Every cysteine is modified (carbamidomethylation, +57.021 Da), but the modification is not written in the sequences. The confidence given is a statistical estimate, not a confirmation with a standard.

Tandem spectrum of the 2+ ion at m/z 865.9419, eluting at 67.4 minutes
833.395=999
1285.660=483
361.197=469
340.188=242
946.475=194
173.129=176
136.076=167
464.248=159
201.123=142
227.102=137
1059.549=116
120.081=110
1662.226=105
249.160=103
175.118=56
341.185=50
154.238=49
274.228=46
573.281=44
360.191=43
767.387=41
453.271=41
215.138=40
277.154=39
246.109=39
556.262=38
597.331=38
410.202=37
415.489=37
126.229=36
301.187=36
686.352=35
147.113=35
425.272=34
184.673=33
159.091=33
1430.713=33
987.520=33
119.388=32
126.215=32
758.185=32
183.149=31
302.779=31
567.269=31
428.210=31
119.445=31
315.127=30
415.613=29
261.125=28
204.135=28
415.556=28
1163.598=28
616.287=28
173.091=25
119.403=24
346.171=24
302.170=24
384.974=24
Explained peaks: y1+ +R = 175.118 | y2+ +W = 361.197 | y4+ +PD = 573.281 | y6+ +PY = 833.395 | y7+ +I = 946.475 | y10+ +PEL = 1285.660 | b2+ +SL = 201.123 | b3+ +T = 302.170 | b5-H2O+ = 428.210 | b8-H2O+ = 767.387 | a2+ = 173.129 | int. LT = 215.138 | int. PE = 227.102 | int. TGS = 246.109 | int. PEL = 340.188 | int. PELI = 453.271 | Y immonium = 136.076 | W immonium = 159.091
Peptide: SLTGSPELIPYPDWR, probability 99%
Modifications: none | Share of listed intensity explained: 66% | Bond coverage: 8 of 14 | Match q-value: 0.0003 | Protein match: Protein yellow (y, P09957) | Residues: 93-107 | Protein's organism: Drosophila melanogaster | Order not shown by the fragments: S1-L2, G4-S5, P6-L8, P10-Y11, P12-D13

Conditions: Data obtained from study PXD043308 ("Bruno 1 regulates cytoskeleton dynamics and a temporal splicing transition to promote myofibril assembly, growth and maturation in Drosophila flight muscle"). Biological source: Drosophila melanogaster. The digest was prepared with trypsin. The spectra come from Q Exactive HF, and fragmentation was by HCD.